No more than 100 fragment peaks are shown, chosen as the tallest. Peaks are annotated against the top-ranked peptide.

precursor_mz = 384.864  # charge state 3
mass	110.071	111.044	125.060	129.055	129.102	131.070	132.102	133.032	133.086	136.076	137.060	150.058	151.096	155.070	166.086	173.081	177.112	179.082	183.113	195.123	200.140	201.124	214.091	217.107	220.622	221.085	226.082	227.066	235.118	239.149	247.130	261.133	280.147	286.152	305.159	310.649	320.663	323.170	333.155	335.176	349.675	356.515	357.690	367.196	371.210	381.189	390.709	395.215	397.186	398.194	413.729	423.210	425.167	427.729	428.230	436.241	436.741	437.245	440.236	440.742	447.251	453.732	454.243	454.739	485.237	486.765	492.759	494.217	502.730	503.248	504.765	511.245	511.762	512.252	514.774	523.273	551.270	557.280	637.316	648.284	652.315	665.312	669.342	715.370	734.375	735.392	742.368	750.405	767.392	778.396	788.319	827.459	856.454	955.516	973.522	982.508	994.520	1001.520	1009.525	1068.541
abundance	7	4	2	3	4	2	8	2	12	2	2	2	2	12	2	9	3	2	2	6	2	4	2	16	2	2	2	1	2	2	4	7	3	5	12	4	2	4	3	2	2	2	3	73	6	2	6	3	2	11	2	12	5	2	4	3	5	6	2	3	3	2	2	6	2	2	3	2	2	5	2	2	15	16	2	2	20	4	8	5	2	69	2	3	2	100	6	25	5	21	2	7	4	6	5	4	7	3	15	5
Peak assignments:
| m/z | ion |
|---|---|
| 132.102 | y1 |
| 247.130 | y2 |
| 286.152 | b2 |
| 423.210 | b3 |
| 551.270 | b4 |
| 665.312 | b5 |
| 778.396 | b6 |
| 453.732 | b7(2+) |
| 511.245 | b8(2+) |
| 648.284 | b5-NH3 |
| 381.189 | b6-NH3(2+) |
| 502.730 | b8-NH3(2+) |
| 395.215 | a3 |
| 523.273 | a4 |
| 637.316 | a5 |
| 750.405 | a6 |
| 110.071 | imm. H |
Leading candidate: REHQNIQDL
Confidence: 99%
Competing matches: none found
Molecular formula: C47H77N17O17
Calculated monoisotopic mass: 1151.5683 Da
Matched intensity: 27%
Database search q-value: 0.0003
Taxon: Homo sapiens
Measured neutral mass: 1151.570 Da

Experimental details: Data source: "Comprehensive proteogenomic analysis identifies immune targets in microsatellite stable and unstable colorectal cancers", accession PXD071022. The sample comes from Homo sapiens. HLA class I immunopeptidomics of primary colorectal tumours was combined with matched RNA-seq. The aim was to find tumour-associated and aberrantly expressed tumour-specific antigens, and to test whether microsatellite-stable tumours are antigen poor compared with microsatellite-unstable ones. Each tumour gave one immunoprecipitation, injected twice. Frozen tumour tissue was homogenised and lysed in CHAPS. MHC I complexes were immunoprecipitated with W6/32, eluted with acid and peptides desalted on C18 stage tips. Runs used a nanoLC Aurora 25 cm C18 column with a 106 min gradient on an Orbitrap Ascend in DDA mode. Conditions of this sample: material: primary tumor tissue (large intestine); clinical group: colorectal adenocarcinoma; extract: HLA class I peptides (W6/32 immunoprecipitation). The spectra come from peptides that were not subjected to protease digestion. Instrument for these spectra: Orbitrap Ascend.